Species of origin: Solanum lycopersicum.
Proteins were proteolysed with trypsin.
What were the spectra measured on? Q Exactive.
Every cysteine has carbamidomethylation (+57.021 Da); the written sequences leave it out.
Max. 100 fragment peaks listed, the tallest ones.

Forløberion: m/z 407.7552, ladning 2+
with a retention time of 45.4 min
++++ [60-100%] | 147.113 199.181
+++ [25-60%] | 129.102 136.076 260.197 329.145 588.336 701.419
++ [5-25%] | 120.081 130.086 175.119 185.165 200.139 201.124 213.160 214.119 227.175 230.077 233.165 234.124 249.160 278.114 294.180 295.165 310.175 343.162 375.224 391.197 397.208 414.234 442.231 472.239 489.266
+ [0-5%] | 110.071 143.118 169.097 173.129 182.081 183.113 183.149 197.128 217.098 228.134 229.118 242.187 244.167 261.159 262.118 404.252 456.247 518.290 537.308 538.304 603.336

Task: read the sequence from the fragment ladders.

With a charge of 2+, the precursor at m/z 407.7552 amounts to 813.496 Da as a neutral molecule.

Beginning at water plus a proton (19.018), read the y ions from the C-terminus:
y1 147.113: +128.095 = K
y2 260.197: +113.084 = L/I
y3 375.224: +115.027 = D
y4 489.266: +114.042 = N
y5 588.336: +99.070 = V
y6 701.419: +113.083 = L/I
From: last y ion; to: whole peptide (MH+); difference: 113.08 = L/I

The peptide assignment is IIVNDLK, for which the calculated mass is 813.496 Da. The mass differences alone cannot distinguish L from I.

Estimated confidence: 99%
Fragment assignments: 129.102 [y1-H2O+] | 130.086 [y1-NH3+] | 147.113 [y1+] | 185.165 [int(IV-CO)] | 199.181 [a2+] | 201.124 [int(DL-CO)] | 213.160 [int(IV)] | 214.119 [int(VN)] | 227.175 [b2+] | 229.118 [int(DL)] | 230.077 [int(ND)] | 242.187 [y2-H2O+] | 260.197 [y2+] | 329.145 [int(VND)] | 343.162 [int(NDL)] | 375.224 [y3+] | 442.231 [int(IVND)] | 472.239 [y4-NH3+] | 489.266 [y4+] | 537.308 [b5-H2O+] | 588.336 [y5+] | 701.419 [y6+]